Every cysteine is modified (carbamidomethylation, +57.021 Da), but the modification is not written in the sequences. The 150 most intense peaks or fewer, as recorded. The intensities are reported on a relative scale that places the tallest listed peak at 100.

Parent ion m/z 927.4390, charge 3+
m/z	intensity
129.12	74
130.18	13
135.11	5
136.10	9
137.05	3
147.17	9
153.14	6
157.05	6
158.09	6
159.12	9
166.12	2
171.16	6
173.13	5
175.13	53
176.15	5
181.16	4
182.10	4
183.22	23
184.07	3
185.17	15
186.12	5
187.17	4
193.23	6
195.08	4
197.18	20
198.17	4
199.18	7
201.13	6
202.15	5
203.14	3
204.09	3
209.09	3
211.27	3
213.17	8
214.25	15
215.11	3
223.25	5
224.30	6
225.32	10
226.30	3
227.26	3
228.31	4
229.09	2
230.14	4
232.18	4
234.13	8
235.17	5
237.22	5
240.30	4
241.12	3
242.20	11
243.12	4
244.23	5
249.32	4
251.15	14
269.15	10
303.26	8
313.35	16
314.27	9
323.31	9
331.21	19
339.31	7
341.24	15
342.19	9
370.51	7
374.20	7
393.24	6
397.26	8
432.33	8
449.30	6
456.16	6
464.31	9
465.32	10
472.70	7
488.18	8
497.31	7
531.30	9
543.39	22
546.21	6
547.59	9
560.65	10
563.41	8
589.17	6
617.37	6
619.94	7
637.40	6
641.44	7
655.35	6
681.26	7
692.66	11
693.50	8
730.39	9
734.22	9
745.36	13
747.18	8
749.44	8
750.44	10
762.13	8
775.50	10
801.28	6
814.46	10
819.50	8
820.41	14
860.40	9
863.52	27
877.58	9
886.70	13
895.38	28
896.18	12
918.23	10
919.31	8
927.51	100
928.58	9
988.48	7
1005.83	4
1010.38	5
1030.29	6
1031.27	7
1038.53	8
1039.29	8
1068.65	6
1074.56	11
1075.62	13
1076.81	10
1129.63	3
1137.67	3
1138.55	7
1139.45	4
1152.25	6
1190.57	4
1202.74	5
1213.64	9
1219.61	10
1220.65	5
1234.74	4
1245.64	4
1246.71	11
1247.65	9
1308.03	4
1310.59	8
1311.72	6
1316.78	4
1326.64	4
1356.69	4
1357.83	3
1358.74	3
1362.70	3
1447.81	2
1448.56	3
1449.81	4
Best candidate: GDDGAFVVNADWTQAPSGAGYALADRR
Assignment confidence: 90%
Elemental formula: C120H178N36O41
Theoretical neutral mass: 2779.2950 Da
Error: +0.1 ppm
Explained intensity: 11%
Bonds covered: 6 of 26
Observed mass: 2779.295 Da
Order taken from the database: G1-D2, D3-A10, W12-G18, A19-D25
Marked peaks: y1 175.13; b18^2 895.38; y2 331.21; y17^2 918.23; immonium Y 136.10; y16^2 860.40; immonium W 159.12; y1-NH3 158.09; b2 173.13

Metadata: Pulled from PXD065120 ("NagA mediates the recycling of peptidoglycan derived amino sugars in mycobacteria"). Sample organism: Mycolicibacterium smegmatis. Conditions of this sample: material: whole cells; medium: Middlebrook 7H9; time: mid-exponential phase (OD600 0.8); genotype: wild type. The proteins underwent trypsin digestion. Acquisition instrument: Orbitrap Fusion. The fragment scans are low resolution (about ±0.5 m/z).